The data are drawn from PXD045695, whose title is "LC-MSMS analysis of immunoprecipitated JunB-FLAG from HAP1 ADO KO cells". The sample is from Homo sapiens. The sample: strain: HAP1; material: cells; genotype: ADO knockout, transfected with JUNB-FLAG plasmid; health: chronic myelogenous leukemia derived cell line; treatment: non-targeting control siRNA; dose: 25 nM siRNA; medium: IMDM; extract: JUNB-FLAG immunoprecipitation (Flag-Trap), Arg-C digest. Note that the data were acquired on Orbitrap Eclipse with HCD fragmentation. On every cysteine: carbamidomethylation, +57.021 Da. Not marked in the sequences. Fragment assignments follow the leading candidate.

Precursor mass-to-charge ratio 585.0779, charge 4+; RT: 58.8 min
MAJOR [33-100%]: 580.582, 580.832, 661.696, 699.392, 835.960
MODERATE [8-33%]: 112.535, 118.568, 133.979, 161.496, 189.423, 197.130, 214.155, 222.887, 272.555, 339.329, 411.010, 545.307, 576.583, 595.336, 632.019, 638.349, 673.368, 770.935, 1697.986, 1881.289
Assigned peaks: 545.307 [y4], 673.368 [y5], 770.935 [y12(2+)], 661.696 [y16(3+)], 699.392 [y17(3+)], 214.155 [a2], 580.582 [prec-H2O(4+)], 580.832 [prec-H2O(4+) 13C]
Proposed peptide: QLIAELENKNREILQEIQR
Confidence: 0.90
PTMs: none
Chemical formula: C100H173N31O33
Calculated monoisotopic mass: 2336.2812 Da
Error: +0.5 ppm
Precursor neutral mass: 2336.282 Da